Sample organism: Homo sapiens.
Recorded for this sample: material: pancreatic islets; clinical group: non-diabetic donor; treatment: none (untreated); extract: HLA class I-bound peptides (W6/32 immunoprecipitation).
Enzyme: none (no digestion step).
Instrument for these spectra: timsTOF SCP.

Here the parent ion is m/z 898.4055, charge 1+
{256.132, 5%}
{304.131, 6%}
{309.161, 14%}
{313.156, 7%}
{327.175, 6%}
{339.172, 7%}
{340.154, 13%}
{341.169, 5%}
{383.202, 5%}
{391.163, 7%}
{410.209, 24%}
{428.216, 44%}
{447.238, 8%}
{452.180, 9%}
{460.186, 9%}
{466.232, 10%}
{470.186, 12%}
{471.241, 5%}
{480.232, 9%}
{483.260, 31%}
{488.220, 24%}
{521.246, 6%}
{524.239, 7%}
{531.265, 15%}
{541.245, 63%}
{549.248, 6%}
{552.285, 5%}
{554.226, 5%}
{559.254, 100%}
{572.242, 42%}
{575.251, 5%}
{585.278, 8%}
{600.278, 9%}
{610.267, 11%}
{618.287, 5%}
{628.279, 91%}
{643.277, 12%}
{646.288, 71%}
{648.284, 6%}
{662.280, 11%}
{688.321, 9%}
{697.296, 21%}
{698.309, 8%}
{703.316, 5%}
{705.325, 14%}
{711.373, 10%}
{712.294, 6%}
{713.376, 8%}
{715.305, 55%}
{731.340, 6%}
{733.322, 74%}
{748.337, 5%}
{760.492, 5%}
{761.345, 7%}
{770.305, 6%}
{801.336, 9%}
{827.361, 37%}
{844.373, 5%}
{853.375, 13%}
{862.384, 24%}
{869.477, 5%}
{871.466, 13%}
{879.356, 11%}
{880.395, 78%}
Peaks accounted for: 340.154 is y3 +SSF; 572.242 is y5 +TM; 643.277 is y6 +A; 827.361 is y8 +PS; 256.132 is b3 +APS; 327.175 is b4 +A; 428.216 is b5 +T; 559.254 is b6 +M; 646.288 is b7 +S; 733.322 is b8 +S; 554.226 is y5-H2O; 712.294 is y7-H2O; 309.161 is b4-H2O; 410.209 is b5-H2O; 541.245 is b6-H2O; 628.279 is b7-H2O; 715.305 is b8-H2O; 531.265 is a6; 618.287 is a7; 705.325 is a8; 880.395 is parent-H2O; 304.131 is int(ATM); 391.163 is int(SATM); 488.220 is int(PSATM); 575.251 is int(PSATMS)
Assignment: APSATMSSF, probability 0.99
Elemental formula: C38H59N9O14S | Calculated monoisotopic mass: 897.3902 Da | Share of listed intensity explained: 70% | Bond coverage: 7 of 8 | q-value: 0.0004 | Source protein: E3 ubiquitin-protein ligase RNF34 (RNF34, Q969K3) | Protein positions: 185-193 | Taxon: Homo sapiens | Observed mass: 897.398 Da | Residues the ladder does not order: P2-S3